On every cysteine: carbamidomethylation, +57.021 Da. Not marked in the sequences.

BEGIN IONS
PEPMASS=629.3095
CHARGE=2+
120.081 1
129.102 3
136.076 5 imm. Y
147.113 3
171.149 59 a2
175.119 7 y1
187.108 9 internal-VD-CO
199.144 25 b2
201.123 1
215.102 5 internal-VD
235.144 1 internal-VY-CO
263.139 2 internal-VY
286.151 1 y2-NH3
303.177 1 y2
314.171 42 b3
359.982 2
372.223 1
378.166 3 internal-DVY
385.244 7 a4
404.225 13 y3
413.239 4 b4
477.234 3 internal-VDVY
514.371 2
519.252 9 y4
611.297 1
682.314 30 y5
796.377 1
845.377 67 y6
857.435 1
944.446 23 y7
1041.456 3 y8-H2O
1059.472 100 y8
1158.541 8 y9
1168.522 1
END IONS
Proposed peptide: VVDVYYDTQR, probability 99%
Elemental formula: C56H84N14O19 | Monoisotopic mass: 1256.6037 Da | Precursor error: +0.6 ppm | Bonds covered: 9 of 9 | Observed mass: 1256.604 Da | Stretches of unproven order: none

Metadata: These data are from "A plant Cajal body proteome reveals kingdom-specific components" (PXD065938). Derived from Nicotiana benthamiana. The sample: material: leaf nuclear fractions and isolated Cajal bodies; extract: fluorescence-activated sorted nuclei and particles, crosslink reversed; method: label-free, Orbitrap Exploris 480, top20 HCD; pooled peak list. Proteolytic enzyme: trypsin. Note that fragments of known charge are reported as if singly charged.